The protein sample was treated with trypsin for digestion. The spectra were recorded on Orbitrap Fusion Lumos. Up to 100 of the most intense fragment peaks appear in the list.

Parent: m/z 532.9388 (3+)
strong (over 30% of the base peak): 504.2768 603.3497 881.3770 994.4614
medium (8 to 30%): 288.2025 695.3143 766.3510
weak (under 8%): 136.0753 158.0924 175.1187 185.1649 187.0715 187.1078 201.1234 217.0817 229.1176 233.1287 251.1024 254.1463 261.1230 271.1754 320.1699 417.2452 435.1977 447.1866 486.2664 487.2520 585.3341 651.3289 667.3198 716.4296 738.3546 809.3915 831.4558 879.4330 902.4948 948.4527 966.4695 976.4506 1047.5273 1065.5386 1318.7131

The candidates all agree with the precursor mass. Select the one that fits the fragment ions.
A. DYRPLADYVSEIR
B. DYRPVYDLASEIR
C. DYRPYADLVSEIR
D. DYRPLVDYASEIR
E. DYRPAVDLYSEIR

Answer: C
Number of matched b and y ions: 9 for A, 7 for B, 14 for C, 7 for D and 7 for E.

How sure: 0.99
Peak identities: b7 = 881.38; y4 = 504.28; y5 = 603.35; b8 = 994.46; y2 = 288.20; b6 = 766.35; b5 = 695.31; y3 = 417.25; y6 = 716.43; b3 = 435.20; a5 = 667.32; y1 = 175.12; a2 = 251.10; y7 = 831.46; internal-PYAD = 447.19; y2-NH3 = 271.18; internal-DL-CO = 201.12; a6 = 738.35; a8 = 966.47; y5-H2O = 585.33; y11 = 1318.71; internal-SE = 217.08; y4-NH3 = 487.25; Imm-Y = 136.08; internal-PY-CO = 233.13; y4-H2O = 486.27; b8-H2O = 976.45; y1-NH3 = 158.09; internal-DL = 229.12; internal-AD = 187.07; internal-YR = 320.17; internal-PY = 261.12; y8 = 902.49; internal-VS = 187.11